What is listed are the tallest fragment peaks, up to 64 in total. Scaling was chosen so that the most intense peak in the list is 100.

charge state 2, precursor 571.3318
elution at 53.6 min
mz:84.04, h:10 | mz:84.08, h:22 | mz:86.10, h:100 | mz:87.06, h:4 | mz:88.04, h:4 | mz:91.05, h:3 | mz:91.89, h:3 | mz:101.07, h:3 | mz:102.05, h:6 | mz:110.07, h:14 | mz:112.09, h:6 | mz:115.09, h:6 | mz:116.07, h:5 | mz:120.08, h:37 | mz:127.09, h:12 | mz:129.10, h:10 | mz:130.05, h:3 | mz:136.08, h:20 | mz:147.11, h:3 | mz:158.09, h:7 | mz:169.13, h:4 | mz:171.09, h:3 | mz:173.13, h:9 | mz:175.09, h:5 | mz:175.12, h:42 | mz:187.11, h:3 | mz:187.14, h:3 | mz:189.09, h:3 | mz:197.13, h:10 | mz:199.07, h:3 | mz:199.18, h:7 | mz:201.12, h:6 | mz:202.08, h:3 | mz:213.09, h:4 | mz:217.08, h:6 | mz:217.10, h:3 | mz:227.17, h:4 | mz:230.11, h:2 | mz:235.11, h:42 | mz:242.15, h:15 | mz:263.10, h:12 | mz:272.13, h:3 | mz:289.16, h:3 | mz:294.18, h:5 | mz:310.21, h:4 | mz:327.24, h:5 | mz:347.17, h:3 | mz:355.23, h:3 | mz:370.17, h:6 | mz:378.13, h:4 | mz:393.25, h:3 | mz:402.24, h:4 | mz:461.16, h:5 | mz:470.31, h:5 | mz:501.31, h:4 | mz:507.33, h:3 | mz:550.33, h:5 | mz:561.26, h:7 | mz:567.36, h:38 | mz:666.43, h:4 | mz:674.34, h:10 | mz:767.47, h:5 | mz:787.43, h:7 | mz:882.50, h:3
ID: AGLLLLSSPDR [98%]
PTMs: none | Molecular formula: C50H88N14O16 | Calculated mass: 1140.6503 Da | Backbone bonds with an ion: 5 of 10 | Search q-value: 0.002 | Protein match: Inter-alpha-trypsin inhibitor heavy chain H4 (ITIH4, A0A6I9HV89) | Species: Vicugna pacos
Annotated peaks: 175.12 (y1); 561.26 (y5); 674.34 (y6); 787.43 (y7); 242.15 (b3); 355.23 (b4); 158.09 (y1-NH3); 272.13 (y2-H2O); 370.17 (y3-NH3); 882.50 (y8-H2O); 101.07 (a2); 327.24 (a4); 86.10 (immonium L/I); 88.04 (immonium D); 112.09 (immonium R-NH3)

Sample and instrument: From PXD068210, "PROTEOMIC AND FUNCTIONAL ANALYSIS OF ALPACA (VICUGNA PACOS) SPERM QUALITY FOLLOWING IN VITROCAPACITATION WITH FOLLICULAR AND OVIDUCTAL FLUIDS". Sample from Vicugna pacos. Sample conditions: material: follicular fluid; time: preovulatory (7-9 mm follicles). Enzyme used for proteolysis: trypsin. Instrument = Q Exactive; fragmentation = HCD.